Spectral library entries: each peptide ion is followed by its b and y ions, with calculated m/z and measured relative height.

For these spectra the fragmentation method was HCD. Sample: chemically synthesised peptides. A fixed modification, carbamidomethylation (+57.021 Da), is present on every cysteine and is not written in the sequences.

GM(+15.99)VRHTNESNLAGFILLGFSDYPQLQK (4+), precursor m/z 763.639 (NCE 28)
[765.860,999] = b14(2+)
[822.402,855] = b15(2+)
[692.325,543] = b13(2+)
[878.944,529] = b16(2+)
[613.367,421] = y5
[1182.579,410] = y10
[978.489,296] = y8
[891.457,194] = y7
[963.996,180] = b18(2+)
[776.430,180] = y6
[663.815,170] = b12(2+)
[1125.557,143] = y9
[628.296,129] = b11(2+)
[935.486,124] = b17(2+)
[147.113,99] = y1
[548.603,97] = b15(3+)
[1295.663,89] = y11
[586.298,87] = b16(3+)
[275.171,76] = y2
[388.255,72] = y3
[510.909,71] = b14(3+)
[648.335,65] = y11(2+)
[571.754,65] = b10(2+)
[1138.560,54] = b21(2+)
[1296.658,53] = y23(2+)
[563.282,50] = y9(2+)
[623.993,47] = b17(3+)
[307.187,39] = y5(2+)
[1220.092,32] = b22(2+)
[461.886,28] = b13(3+)
[643.000,28] = b18(3+)
[1037.531,22] = b19(2+)
[721.034,21] = b20(3+)
[516.314,21] = y4
[591.793,17] = y10(2+)
[388.719,17] = y6(2+)
[1408.747,16] = y12
[514.733,14] = b9(2+)
[442.879,12] = b12(3+)
[489.748,12] = y8(2+)

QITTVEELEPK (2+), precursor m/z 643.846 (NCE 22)
[1045.541,999] = y9
[744.377,770] = y6
[244.166,420] = y2
[843.446,383] = y7
[242.150,331] = b2
[944.494,275] = y8
[615.335,171] = y5
[523.274,144] = y9(2+)
[373.208,140] = y3
[472.750,77] = y8(2+)
[486.292,69] = y4
[343.198,66] = b3
[543.314,46] = b5
[1043.526,40] = b9
[1158.625,29] = y10
[444.245,16] = b4
[801.399,15] = b7
[914.483,15] = b8
[147.113,7] = y1

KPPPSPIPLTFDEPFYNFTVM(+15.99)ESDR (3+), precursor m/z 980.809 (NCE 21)
[761.338,999] = y12(2+)
[1419.752,441] = b13
[1114.483,389] = y9
[853.372,339] = y7
[710.380,333] = b13(2+)
[1521.668,237] = y12
[653.256,232] = y5
[1000.440,213] = y8
[752.324,204] = y6
[1044.527,192] = b18(2+)
[913.972,184] = b16(2+)
[1277.547,177] = y10
[970.993,151] = b17(2+)
[645.858,146] = b12(2+)
[717.429,132] = b7
[758.906,122] = b14(2+)
[832.440,100] = b15(2+)
[506.221,97] = y4
[639.277,86] = y10(2+)
[377.178,79] = y3
[1290.709,73] = b12
[226.155,63] = b2
[825.859,63] = y13(2+)
[1424.615,54] = y11
[1028.614,53] = b10
[1175.682,53] = b11
[1112.499,51] = y18(2+)
[927.566,51] = b9
[1095.051,48] = b19(2+)
[1358.136,48] = y23(2+)
[1663.873,39] = b15
[1144.586,36] = b20(2+)
[290.146,35] = y2
[1218.103,34] = b21(2+)
[557.745,31] = y9(2+)
[514.811,29] = b10(2+)
[500.724,27] = y8(2+)
[175.119,24] = y1
[1826.936,20] = b16
[883.372,18] = y14(2+)
[1765.737,17] = y14
[588.345,17] = b11(2+)
[1282.625,16] = b22(2+)
[1326.141,14] = b23(2+)
[1650.710,13] = y13
[1007.430,11] = y16(2+)
[407.745,10] = b8(2+)
[1940.979,9] = b17
[1217.567,9] = y20(2+)
[1383.654,8] = b24(2+)

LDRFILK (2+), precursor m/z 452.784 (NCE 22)
[758.456,999] = b6
[147.113,666] = y1
[645.372,533] = b5
[338.729,423] = y5(2+)
[260.197,251] = y2
[385.219,77] = b3
[323.190,42] = b5(2+)

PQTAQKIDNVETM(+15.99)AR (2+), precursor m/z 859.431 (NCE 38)
[226.119,999] = b2
[327.166,560] = b3
[398.203,237] = b4
[175.119,216] = y1
[951.420,181] = y8
[1064.504,180] = y9
[526.262,140] = b5
[246.156,137] = y2
[836.393,131] = y7
[654.357,108] = b6
[1192.599,94] = y10
[494.239,91] = y4
[623.282,79] = y5
[767.441,37] = b7
[722.350,37] = y6
[882.468,36] = b8
[596.803,34] = y10(2+)
[1320.658,32] = y11
[1095.579,31] = b10
[393.191,30] = y3
[1391.695,26] = y12
[1492.742,21] = y13
[996.511,19] = b9

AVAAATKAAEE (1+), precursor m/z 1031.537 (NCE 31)
[684.404,999] = b8
[755.441,617] = b9
[384.224,481] = b5
[547.272,428] = y5
[313.187,425] = b4
[884.484,405] = b10
[485.272,404] = b6
[648.320,347] = y6
[613.367,287] = b7
[242.150,219] = b3
[719.357,141] = y7
[861.431,114] = y9
[790.394,97] = y8
[171.113,49] = b2
[419.177,19] = y4
[277.103,15] = y2
[348.140,11] = y3

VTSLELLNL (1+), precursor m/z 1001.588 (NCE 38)
[201.123,999] = b2
[530.282,230] = b5
[288.155,189] = b3
[246.145,151] = y2
[401.239,131] = b4
[643.366,67] = b6
[132.102,27] = y1